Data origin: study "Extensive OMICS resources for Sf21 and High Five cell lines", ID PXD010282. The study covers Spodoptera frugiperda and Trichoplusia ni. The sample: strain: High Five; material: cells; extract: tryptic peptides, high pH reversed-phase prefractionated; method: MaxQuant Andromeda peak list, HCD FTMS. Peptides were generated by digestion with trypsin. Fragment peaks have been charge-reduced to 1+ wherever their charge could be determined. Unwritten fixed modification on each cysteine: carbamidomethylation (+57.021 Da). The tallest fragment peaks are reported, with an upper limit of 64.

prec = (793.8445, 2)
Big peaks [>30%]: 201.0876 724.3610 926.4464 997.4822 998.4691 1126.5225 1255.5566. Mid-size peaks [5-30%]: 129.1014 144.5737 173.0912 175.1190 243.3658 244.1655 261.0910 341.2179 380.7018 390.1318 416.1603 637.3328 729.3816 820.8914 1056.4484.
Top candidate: AEMEEAMASAEYVR
Probability: 0.99
Modifications: none
Molecular formula: C65H103N17O25S2
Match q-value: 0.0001
From protein: Vacuolar protein sorting-associated protein 18 homolog (LOC113494747, A0A7E5VL19)
Residues: 828-841
Measured neutral mass: 1585.674 Da
Residues the ladder does not order: A1-E2, M7-A8, A10-V13
Assigned peaks: [(173.0912, "a(2)"), (175.1190, "y(1)"), (201.0876, "b(2)"), (261.0910, "int EM"), (390.1318, "int EME"), (637.3328, "y(5)"), (724.3610, "y(6)"), (926.4464, "y(8)"), (997.4822, "y(9)"), (1126.5225, "y(10)"), (1255.5566, "y(11)")]